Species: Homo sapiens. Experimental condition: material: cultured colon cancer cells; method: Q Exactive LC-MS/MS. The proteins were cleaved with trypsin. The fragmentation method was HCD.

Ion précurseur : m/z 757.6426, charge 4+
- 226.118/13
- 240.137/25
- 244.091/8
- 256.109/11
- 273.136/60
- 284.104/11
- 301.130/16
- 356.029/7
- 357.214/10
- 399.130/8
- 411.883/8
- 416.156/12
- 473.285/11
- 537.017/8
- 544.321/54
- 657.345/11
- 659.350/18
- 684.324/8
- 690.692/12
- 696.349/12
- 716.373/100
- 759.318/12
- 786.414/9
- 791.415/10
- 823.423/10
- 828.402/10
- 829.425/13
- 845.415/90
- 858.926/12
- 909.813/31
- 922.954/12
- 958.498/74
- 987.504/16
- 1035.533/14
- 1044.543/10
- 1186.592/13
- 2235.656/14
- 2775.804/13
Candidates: {"NWDKLVGEIKEEEKNEKLEGDAALNR": "fairly confident"}
Elemental formula: C130H211N37O46 | Mass error: +3.4 ppm | Protein: Protein SGT1 homolog (SUGT1, Q9Y2Z0) | Location: 286-311 | Taxon: Homo sapiens | Measured neutral mass: 3026.541 Da | Order taken from the database: N1-W2, K4-L5, V6-K10, E11-K17, A23-R26
Peak labels:
y4	473.285
y5 +A	544.321
y6 +D	659.350
y7 +G	716.373
y8 +E	845.415
y9 +L	958.498
y16++	922.954
y24+++	909.813
b2 +NW	301.130
b3 +D	416.156
b5 +KL	657.345
b17++	1035.533
b17+++	690.692
b2-NH3	284.104
b3-NH3	399.130
a2	273.136
internal DKL	357.214